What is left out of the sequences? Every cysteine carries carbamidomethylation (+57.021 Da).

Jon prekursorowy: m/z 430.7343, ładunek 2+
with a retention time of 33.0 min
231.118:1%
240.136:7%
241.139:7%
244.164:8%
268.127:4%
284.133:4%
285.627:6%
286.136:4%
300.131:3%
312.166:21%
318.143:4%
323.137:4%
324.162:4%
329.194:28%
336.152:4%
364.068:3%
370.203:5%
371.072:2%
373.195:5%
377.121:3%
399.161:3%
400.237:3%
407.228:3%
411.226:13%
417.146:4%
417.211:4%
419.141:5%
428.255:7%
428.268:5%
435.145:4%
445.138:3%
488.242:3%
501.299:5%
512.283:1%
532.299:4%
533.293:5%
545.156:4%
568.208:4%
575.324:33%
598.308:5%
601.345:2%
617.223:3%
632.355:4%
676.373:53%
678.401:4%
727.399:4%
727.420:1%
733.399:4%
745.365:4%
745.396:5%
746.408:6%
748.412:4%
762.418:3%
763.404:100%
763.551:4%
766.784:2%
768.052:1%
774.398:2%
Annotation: 268.127 b3-H2O | 286.136 b3 | 312.166 y3-NH3 | 318.143 int(STF-H2O) | 329.194 y3 | 336.152 int(STF) | 373.195 y7-H2O²⁺ | 411.226 y4-NH3 | 428.268 y4 | 575.324 y5 | 676.373 y6 | 745.396 y7-H2O | 763.404 y7
Possible peptides:
  PSTFVPGR, probability 0.99
Modifications: none; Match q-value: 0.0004; Source protein: 7-cyano-7-deazaguanine synthase (queC, B8H3X3); Position in protein: 102-109; Taxon: Caulobacter vibrioides; Specificity: one end was not made by the enzyme; Residues whose order the peaks leave open: P6-R8

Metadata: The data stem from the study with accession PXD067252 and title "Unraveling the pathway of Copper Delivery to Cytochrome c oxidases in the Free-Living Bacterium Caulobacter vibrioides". Sample organism: Caulobacter vibrioides NA1000. The study examines how Caulobacter vibrioides delivers copper to its aa3-type and cbb3-type cytochrome c oxidases, including the roles of the FixI ATPase, the PccA chaperone, CtaG and the outer membrane receptor TccA. Label-free proteomics compared whole-cell proteomes of wild type and Cu-trafficking or oxidase mutants, and of cells grown aerobically or microaerobically in PYE medium. The sample: strain: NA1000; material: whole cells. Proteolysis: trypsin. Measurements were performed with timsTOF Pro as the instrument.